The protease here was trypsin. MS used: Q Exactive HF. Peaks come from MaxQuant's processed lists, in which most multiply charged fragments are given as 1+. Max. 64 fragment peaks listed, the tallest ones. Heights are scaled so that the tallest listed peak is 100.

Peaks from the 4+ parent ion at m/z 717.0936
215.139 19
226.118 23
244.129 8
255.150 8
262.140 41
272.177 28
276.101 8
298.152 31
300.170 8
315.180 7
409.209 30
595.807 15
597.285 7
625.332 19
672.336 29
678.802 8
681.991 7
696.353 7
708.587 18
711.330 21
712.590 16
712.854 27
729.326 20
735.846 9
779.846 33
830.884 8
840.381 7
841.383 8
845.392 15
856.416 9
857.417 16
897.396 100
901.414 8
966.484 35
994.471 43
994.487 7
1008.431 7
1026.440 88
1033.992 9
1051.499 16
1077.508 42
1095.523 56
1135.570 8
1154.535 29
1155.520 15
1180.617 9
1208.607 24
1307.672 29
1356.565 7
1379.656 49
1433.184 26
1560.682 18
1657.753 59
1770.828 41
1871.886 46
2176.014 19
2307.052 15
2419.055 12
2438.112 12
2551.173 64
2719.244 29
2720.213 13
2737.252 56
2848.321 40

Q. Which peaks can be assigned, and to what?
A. 215.14 -> internal-TL; 244.13 -> y2-18; 262.14 -> y2; 272.18 -> internal-WL-28; 298.15 -> b2-17; 300.17 -> internal-WL; 315.18 -> b2; 409.21 -> y3; 595.81 -> b10-18^2+; 597.29 -> y5; 672.34 -> b5; 678.80 -> y12^2+; 696.35 -> b12-17^2+; 711.33 -> y6; 712.59 -> precursor-18^4+; 729.33 -> y13^2+; 779.85 -> y14^2+; 840.38 -> y7; 856.42 -> b15^2+; 857.42 -> b7; 897.40 -> y8; 966.48 -> a8; 994.47 -> b8; 1008.43 -> y9-18; 1026.44 -> y9; 1077.51 -> b9-18; 1095.52 -> b9; 1154.54 -> y10; 1180.62 -> a10; 1208.61 -> b10; 1307.67 -> b11; 1433.18 -> precursor^2+; 1657.75 -> y15; 1770.83 -> y16; 1871.89 -> y17; 2176.01 -> y20-18; 2438.11 -> y22; 2551.17 -> y23; 2719.24 -> b24; 2720.21 -> y24-17; 2737.25 -> y24

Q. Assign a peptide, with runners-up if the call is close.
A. KWLEDQGHTLVTTSDKEGENSTFDK
Match probability: 99%